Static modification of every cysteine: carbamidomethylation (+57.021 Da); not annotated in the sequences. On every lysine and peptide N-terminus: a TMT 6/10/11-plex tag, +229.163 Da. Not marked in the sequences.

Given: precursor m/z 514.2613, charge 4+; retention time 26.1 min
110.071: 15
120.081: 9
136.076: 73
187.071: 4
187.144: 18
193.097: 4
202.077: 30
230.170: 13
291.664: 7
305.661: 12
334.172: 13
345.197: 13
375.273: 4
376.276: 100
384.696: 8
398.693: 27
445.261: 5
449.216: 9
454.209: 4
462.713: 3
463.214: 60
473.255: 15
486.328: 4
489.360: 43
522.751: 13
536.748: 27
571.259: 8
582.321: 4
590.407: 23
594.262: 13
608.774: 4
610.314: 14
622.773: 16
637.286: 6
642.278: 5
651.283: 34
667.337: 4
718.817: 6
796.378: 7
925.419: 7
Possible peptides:
1. N[+0.9840]GAHGEEFN[+0.9840]GGYTIK (confidence 0.99)
Theoretical neutral mass: 2053.0158 Da | Precursor error: +0.1 ppm | Share of listed intensity explained: 82% | Bonds covered: 13 of 14 | Order not fixed by the main ion series: G2-A3
Labelled peaks: y1 at 376.276; y2 at 489.360; y3 at 590.407; b1 at 345.197; b3 at 473.255; b4 at 610.314; b4^2 at 305.661; b5 at 667.337; b5^2 at 334.172; b6 at 796.378; b6^2 at 398.693; b7 at 925.419; b7^2 at 463.214; b8^2 at 536.748; b9^2 at 594.262; b10^2 at 622.773; b11^2 at 651.283; b7-H2O^2 at 454.209; b11-H2O^2 at 642.278; a3 at 445.261; a4 at 582.321; GE internal at 187.071; imm(H) at 110.071; imm(F) at 120.081; imm(Y) at 136.076; whole tag at 230.170

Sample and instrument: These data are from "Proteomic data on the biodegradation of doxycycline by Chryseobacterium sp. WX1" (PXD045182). The sample is from Chryseobacterium sp. P567. Recorded for this sample: strain: WX1; material: cells; time: 24 h; medium: doxycycline degradation medium. The protease used was trypsin. Instrument used: Orbitrap Exploris 480. Fragmentation used: HCD.